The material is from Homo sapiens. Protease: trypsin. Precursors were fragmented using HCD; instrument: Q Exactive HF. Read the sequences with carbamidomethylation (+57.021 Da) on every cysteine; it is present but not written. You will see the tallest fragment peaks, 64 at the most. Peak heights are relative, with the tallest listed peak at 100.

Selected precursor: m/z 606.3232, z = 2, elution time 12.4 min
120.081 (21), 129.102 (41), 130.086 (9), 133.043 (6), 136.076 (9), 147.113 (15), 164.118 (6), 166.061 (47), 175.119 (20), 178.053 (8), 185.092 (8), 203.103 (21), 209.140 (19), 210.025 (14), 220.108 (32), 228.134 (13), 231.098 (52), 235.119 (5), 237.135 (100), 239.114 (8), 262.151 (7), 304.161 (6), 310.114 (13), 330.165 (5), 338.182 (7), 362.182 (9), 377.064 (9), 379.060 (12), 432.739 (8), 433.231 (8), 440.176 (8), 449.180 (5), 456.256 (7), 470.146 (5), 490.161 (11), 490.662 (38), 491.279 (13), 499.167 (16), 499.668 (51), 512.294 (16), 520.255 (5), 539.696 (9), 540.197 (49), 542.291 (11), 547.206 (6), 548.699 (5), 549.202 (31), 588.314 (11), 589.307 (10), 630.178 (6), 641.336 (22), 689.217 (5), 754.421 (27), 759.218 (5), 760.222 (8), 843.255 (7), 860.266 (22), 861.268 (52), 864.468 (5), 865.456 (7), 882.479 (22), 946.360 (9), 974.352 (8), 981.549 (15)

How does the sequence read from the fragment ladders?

In neutral form, the 2+ precursor at m/z 606.3232 has a mass of 1210.632 Da.

y ladder (C-terminus first), start = water + proton (19.018):
y1 175.119: +156.101 = R
y2 262.151: +87.032 = S
y4 512.294: +250.143 = possibly H + L/I (order not shown)
y5 641.336: +129.042 = E
y6 754.421: +113.085 = L/I
y7 882.479: +128.058 = Q
y8 981.549: +99.070 = V
From the last y ion to the whole peptide (MH+): 230.09 = possibly E + T, or M + V (order not shown)

The b-ion series, read from the N-terminus, with a start of 1.007 (one proton):
b2 231.098: +230.091 = possibly E + T, or M + V (order not shown)
b3 330.165: +99.067 = V

Sequence with mass gaps: [230.091 Da]VQLE[250.143 Da]SR. L = Leu or Ile.

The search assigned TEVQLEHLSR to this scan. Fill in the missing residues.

Gap 230.091 -> TE (230.090)
Gap 250.143 -> HL (250.143)
Total: 1210.631 Da calculated, 1210.632 Da from the precursor.

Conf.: confident, 99%
Marked peaks: 175.119: y(1); 203.103: a(2); 231.098: b(2); 262.151: y(2); 330.165: b(3); 338.182: internal-HLS; 432.739: y(7)-H2O^2; 433.231: y(7)-NH3^2; 491.279: y(8)^2; 512.294: y(4); 641.336: y(5); 754.421: y(6); 864.468: y(7)-H2O; 865.456: y(7)-NH3; 882.479: y(7); 981.549: y(8)